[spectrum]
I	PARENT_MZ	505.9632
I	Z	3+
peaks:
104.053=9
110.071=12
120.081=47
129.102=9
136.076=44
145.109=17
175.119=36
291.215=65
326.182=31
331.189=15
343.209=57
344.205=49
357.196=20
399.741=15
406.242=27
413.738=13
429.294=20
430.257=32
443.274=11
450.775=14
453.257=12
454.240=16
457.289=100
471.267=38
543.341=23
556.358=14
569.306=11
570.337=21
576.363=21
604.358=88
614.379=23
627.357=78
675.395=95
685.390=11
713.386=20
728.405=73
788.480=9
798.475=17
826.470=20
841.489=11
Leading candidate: (itraq4)-AQLFALTGVQPAR, 99%
PTMs: an iTRAQ 4-plex tag on the N-terminus
Chemical formula: C66[13C]3H114N19[15N]O18
Precursor mass error: -0.9 ppm
Bonds covered: 10 of 12
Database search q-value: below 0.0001
Protein match: Ubiquitin carboxyl-terminal hydrolase 14 (Usp14, Q9JMA1)
Location: 31-43
Species: Mus musculus
Measured neutral mass: 1514.868 Da
Stretches of unproven order: A1-Q2, P11-A12
Assigned peaks:
mz,ion
120.08,imm F
145.11,tag ion
175.12,y1
326.18,y3-NH3
343.21,y3
344.21,b2
429.29,a3
453.26,y4-H2O
454.24,y4-NH3
457.29,b3
471.27,y4
570.34,y5
576.36,a4
604.36,b4
627.36,y6
675.40,b5
728.41,y7
788.48,b6
841.49,y8

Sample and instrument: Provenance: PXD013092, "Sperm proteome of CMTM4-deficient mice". The biological material was derived from Mus musculus. The sample: material: sperm; itraq mix: Cmtm4 knockout and wild type. Proteins were proteolysed with trypsin. Acquisition instrument: Q Exactive.